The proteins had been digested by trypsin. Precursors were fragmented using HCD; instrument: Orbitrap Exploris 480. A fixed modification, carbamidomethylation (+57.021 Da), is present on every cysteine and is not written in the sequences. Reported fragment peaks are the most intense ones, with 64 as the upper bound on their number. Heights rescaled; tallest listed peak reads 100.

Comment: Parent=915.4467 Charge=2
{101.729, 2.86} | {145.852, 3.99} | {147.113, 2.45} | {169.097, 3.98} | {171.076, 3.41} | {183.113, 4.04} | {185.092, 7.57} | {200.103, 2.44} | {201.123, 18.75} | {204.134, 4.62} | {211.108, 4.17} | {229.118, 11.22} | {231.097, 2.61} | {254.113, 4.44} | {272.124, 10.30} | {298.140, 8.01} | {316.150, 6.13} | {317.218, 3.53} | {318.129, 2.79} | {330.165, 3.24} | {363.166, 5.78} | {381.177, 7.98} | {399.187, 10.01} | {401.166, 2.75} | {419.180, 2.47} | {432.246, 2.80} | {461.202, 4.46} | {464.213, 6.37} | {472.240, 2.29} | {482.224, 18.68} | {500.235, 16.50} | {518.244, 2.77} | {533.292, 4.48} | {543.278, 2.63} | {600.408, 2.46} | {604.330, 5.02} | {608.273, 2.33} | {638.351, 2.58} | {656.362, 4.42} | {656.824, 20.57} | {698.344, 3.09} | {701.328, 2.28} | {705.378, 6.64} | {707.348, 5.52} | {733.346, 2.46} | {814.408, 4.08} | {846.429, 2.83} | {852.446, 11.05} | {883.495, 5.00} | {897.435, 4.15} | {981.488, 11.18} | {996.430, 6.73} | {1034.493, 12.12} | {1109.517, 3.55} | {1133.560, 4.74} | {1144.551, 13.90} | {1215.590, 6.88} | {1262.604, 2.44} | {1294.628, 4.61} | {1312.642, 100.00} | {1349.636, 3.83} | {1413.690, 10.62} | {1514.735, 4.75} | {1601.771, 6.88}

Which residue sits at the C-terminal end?
K, that is, lysine.

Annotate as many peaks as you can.
147.113 = y_1, 169.097 = PA internal, 201.123 = a_2, 204.134 = y_2, 211.108 = b_2-H2O, 229.118 = b_2, 298.140 = b_3-H2O, 316.150 = b_3, 317.218 = y_3, 330.165 = TDL internal, 399.187 = b_4-H2O, 432.246 = y_4, 461.202 = PAYE internal, 500.235 = b_5-H2O, 518.244 = b_5, 533.292 = y_5, 604.330 = y_6, 608.273 = PAYEF internal, 656.824 = y_12^2, 698.344 = y_13-H2O^2, 705.378 = y_7, 707.348 = y_13^2, 852.446 = y_8, 981.488 = y_9, 1144.551 = y_10, 1215.590 = y_11, 1294.628 = y_12-H2O, 1312.642 = y_12, 1413.690 = y_13, 1514.735 = y_14, 1601.771 = y_15

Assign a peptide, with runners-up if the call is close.
EVSTTPAYEFTATDLGK - firm, 99%
Likely interfering peptide: TTDYSEVGMLDETVGGR, 2+, precursor 915.41. Ions: 318.129 = b_3, 733.346 = y_7, 846.429 = y_8, 1034.493 = y_10, 1133.560 = y_11, 1262.604 = y_12, 1349.636 = y_13